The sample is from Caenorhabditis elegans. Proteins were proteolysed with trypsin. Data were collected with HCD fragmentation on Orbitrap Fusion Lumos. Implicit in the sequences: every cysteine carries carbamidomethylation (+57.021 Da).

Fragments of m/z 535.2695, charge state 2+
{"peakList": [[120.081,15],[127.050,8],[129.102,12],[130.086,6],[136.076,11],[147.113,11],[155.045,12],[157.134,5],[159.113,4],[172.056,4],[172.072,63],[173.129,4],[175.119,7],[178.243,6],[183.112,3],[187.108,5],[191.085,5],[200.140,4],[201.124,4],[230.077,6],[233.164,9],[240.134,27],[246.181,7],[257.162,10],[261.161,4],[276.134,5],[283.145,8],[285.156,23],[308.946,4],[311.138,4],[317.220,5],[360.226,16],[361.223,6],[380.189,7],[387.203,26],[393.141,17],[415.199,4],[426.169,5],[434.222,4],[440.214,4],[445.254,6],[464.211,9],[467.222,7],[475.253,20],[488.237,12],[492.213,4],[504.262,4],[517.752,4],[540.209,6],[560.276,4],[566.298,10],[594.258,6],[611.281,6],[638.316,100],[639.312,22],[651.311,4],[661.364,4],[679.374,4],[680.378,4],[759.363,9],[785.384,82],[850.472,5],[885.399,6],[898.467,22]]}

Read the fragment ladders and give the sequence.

With m/z 535.2695 and charge 2+, the precursor has a neutral mass of 1068.524 Da.

y ladder, read from the C-terminal end, beginning with water plus a proton (19.018):
y1 147.113: +128.095 = K
y2 246.181: +99.068 = V
y3 360.226: +114.045 = N
y4 475.253: +115.027 = D
y5 638.316: +163.063 = Y
y6 785.384: +147.068 = F
y7 898.467: +113.083 = L/I
Delta (MH+ - last y): 171.06 = a gap consistent with G + N

b ions: N-terminus first, starting mass one proton (1.007):
b2 172.072: +171.065 = a gap consistent with G + N
b3 285.156: +113.084 = L/I

Reading, N- to C-terminus: <171.065>LFYDNVK (unresolved stretches are given as masses). L = Leu or Ile.

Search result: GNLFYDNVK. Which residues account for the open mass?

- GN: calculated 171.064, observed 171.065
The whole peptide comes to 1068.524 Da, against 1068.524 measured.

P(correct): 0.99
Annotated peaks: 638.316 [y5] | 785.384 [y6] | 172.072 [b2] | 285.156 [b3] | 898.467 [y7] | 475.253 [y4] | 393.141 [YDN internal] | 360.226 [y3] | 120.081 [immonium F] | 129.102 [y1-18] | 155.045 [b2-17] | 136.076 [immonium Y] | 147.113 [y1] | 257.162 [a3] | 233.164 [LF-28 internal] | 283.145 [FY-28 internal] | 246.181 [y2] | 540.209 [FYDN internal] | 230.077 [DN internal] | 130.086 [y1-17] | 426.169 [FYD internal] | 311.138 [FY internal] | 492.213 [YDNV internal] | 415.199 [b4-17] | 261.161 [LF internal]